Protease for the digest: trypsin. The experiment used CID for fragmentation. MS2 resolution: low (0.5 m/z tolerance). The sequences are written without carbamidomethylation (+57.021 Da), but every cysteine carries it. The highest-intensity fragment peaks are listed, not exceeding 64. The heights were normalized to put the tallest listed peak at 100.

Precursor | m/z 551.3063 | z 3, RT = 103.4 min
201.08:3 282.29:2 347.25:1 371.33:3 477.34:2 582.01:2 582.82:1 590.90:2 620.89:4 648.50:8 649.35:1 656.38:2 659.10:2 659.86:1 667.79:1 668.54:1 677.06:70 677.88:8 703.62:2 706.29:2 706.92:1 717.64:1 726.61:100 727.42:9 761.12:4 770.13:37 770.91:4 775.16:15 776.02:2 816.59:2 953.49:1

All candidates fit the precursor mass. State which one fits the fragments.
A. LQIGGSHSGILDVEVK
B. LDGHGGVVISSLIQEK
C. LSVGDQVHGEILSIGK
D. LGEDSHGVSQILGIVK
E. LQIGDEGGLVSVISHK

C fits best.

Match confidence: 0.99
What each peak is: 201.08 b2; 282.29 b3-H2O; 477.34 y9++; 582.01 y11-H2O++; 590.90 y11++; 648.50 y12++; 677.06 y13++; 726.61 y14++; 761.12 y15-H2O++; 770.13 y15++; 816.59 y8; 953.49 y9